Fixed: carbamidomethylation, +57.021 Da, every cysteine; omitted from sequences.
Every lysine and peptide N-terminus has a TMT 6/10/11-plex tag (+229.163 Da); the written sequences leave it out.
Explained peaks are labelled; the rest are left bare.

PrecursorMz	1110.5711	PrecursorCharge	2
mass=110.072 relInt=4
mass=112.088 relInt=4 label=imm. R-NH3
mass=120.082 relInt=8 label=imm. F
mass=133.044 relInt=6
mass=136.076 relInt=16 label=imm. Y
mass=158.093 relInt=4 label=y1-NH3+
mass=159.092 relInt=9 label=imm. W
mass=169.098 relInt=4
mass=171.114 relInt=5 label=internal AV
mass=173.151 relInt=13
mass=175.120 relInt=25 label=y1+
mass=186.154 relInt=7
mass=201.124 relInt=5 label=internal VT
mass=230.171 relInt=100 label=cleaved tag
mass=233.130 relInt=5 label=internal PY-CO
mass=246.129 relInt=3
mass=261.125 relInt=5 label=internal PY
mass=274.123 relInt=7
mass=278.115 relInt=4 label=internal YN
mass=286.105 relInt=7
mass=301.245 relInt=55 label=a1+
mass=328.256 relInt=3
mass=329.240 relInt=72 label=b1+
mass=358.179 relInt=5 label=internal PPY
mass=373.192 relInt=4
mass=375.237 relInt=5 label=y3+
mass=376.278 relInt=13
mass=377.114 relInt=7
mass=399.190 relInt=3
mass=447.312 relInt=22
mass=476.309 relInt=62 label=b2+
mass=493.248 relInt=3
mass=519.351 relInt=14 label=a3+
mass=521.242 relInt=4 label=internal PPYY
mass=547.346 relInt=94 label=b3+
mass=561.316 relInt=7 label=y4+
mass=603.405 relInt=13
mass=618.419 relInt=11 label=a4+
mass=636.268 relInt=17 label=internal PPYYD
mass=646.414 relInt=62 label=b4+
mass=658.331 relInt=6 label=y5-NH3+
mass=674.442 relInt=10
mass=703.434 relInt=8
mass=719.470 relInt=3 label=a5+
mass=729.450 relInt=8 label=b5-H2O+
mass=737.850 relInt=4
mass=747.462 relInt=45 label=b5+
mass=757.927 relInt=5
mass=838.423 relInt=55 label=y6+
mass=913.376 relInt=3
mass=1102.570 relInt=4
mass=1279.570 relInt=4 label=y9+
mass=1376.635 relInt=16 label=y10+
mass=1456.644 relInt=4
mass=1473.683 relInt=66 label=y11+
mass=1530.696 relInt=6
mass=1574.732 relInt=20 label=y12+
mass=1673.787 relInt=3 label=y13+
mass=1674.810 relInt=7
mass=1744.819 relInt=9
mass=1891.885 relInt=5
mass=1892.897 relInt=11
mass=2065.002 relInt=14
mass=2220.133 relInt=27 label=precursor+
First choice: VFAVTPPYYDYNWTVR [near certain, 99%]
Mods: only the fixed ones | Monoisotopic mass: 2219.1254 Da | Share of listed intensity explained: 80% | Neutral mass: 2219.128 Da | Residues the ladder does not order: Y8-D10, Y11-N12, T14-V15

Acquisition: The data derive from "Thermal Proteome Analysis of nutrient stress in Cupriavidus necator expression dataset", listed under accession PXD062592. The sample derives from Cupriavidus necator H16. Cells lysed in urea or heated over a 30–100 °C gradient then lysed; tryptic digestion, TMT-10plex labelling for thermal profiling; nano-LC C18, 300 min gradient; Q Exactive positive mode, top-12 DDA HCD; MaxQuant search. Sample conditions: strain: H16; material: cells. The digestion used trypsin. Spectrometer: Q Exactive. Fragments with a clear isotope pattern were recalculated as singly charged ions.